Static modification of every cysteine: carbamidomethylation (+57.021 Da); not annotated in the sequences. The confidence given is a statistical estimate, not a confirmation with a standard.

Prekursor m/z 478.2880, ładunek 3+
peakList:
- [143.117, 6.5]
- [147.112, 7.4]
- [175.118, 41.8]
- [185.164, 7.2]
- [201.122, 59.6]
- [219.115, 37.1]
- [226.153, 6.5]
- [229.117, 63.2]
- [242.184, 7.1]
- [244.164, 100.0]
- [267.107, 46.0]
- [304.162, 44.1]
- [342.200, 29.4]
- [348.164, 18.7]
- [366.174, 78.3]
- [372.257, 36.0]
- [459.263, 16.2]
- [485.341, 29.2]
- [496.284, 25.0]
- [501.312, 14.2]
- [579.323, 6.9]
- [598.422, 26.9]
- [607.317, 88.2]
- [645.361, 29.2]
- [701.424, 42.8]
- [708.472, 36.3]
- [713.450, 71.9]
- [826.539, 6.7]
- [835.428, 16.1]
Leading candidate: HEVLQLDLLKPK
Match confidence: very strong, 99%
Calculated mass: 1431.8449 Da | Bond coverage: 9 of 11 | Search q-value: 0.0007 | Neutral mass: 1431.842 Da
Explained peaks: 244.164 (y2); 607.317 (b5); 366.174 (b3); 713.450 (y6); 229.117 (int(EV)); 201.122 (int(EV-CO)); 267.107 (b2); 304.162 (b5++); 372.257 (y3); 342.200 (int(EVL)); 485.341 (y4); 598.422 (y5); 348.164 (b3-H2O); 835.428 (b7); 147.112 (y1); 242.184 (int(LK)); 579.323 (a5); 826.539 (y7); 226.153 (y2-H2O)

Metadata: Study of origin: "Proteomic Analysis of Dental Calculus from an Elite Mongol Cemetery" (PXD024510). Sample conditions: organism: Homo sapiens; material: dental calculus (archaeological); extract: SP3 protein extraction, trypsin digest. The peptides come from proteins digested with trypsin. Spectrometer: Q Exactive.